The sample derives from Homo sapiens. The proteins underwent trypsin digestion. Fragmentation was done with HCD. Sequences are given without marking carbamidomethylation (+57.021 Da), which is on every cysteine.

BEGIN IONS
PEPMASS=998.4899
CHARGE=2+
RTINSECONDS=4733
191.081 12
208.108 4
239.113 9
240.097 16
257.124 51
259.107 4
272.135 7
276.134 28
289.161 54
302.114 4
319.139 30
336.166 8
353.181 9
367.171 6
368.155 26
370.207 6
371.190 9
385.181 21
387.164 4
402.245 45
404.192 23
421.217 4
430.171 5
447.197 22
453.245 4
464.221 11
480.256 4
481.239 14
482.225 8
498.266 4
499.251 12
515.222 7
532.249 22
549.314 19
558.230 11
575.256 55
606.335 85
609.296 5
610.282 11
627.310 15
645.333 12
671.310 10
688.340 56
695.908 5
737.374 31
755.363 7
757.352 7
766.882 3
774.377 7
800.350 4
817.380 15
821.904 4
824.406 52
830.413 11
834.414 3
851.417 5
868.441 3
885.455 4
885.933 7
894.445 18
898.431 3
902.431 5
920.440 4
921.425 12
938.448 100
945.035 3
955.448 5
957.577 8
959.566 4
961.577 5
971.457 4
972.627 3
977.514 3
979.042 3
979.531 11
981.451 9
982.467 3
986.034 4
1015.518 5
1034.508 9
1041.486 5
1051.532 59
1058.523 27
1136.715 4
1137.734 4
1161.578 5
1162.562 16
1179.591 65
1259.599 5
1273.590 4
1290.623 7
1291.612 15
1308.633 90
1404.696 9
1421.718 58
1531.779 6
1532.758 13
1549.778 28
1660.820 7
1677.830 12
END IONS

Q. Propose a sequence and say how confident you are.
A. [Carbamyl]-FQQQLEQLNSMGFINR
Est. probability: 99%

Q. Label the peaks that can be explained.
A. 191.08 (b1) | 257.12 (internal QQ) | 272.14 (y2-NH3) | 289.16 (y2) | 302.11 (b2-NH3) | 319.14 (b2) | 353.18 (internal QLE-H2O) | 370.21 (internal QQL) | 371.19 (internal QLE) | 385.18 (internal QQQ) | 402.25 (y3) | 430.17 (b3-NH3) | 447.20 (b3) | 498.27 (internal QQQL) | 499.25 (internal QQLE) | 549.31 (y4) | 558.23 (b4-NH3) | 575.26 (b4) | 606.34 (y5) | 671.31 (b5-NH3) | 688.34 (b5) | 737.37 (y6) | 766.88 (y13-NH3++) | 800.35 (b6-NH3) | 817.38 (b6) | 824.41 (y7) | 830.41 (y14-H2O++) | 894.45 (y15-H2O++) | 920.44 (y8-H2O) | 921.43 (y8-NH3) | 938.45 (y8) | 1034.51 (y9-NH3) | 1051.53 (y9) | 1058.52 (b8) | 1161.58 (y10-H2O) | 1162.56 (y10-NH3) | 1179.59 (y10) | 1259.60 (b10) | 1290.62 (y11-H2O) | 1291.61 (y11-NH3) | 1308.63 (y11) | 1404.70 (y12-NH3) | 1421.72 (y12) | 1531.78 (y13-H2O) | 1532.76 (y13-NH3) | 1549.78 (y13) | 1660.82 (y14-NH3) | 1677.83 (y14)

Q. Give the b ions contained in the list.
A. b1, b2, b3, b4, b5, b6, b8 and b10.

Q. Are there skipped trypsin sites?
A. Missed cleavages: none.